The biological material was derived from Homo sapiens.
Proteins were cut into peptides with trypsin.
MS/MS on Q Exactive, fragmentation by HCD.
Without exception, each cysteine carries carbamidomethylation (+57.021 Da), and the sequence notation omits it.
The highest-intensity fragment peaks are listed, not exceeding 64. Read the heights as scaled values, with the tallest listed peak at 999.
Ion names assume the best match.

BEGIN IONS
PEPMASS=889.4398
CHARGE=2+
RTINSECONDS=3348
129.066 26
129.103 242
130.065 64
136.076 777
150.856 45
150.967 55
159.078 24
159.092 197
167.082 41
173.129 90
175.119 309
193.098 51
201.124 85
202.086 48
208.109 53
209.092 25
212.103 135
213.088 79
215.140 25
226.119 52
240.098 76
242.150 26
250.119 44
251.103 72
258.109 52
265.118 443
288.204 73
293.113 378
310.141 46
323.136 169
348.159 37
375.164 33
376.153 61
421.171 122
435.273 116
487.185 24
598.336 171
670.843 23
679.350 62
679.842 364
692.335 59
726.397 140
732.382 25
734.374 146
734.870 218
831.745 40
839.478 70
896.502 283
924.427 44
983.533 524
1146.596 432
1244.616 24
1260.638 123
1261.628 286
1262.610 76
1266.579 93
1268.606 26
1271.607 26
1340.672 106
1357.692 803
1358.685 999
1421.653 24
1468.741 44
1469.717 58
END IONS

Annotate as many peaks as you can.
136.076 -> immonium Y; 175.119 -> y1; 212.103 -> internal PN; 226.119 -> internal QP; 240.098 -> internal EQ-H2O; 242.150 -> internal LQ; 251.103 -> internal YS; 258.109 -> internal EQ; 265.118 -> a2; 288.204 -> y2; 293.113 -> b2; 375.164 -> internal PNY; 421.171 -> b3; 435.273 -> y3; 598.336 -> y4; 670.843 -> y11-NH3++; 679.350 -> y11++; 726.397 -> y5; 734.374 -> y12-H2O++; 734.870 -> y12-NH3++; 839.478 -> y6; 896.502 -> y7; 983.533 -> y8; 1146.596 -> y9; 1260.638 -> y10; 1340.672 -> y11-NH3; 1357.692 -> y11; 1358.685 -> y11 isotope

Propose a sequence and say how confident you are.
YEQPNYSGLQYFLR
Assignment confidence: confident
Lower-ranked matches: -

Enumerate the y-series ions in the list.
y1, y2, y3, y4, y5, y6, y7, y8, y9, y10 and y11.

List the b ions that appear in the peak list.
b2 and b3.

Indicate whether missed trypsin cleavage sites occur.
No missed cleavages.

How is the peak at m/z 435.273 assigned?
m/z 435.273 is y3: the last 3 residues (FLR), charge 1+.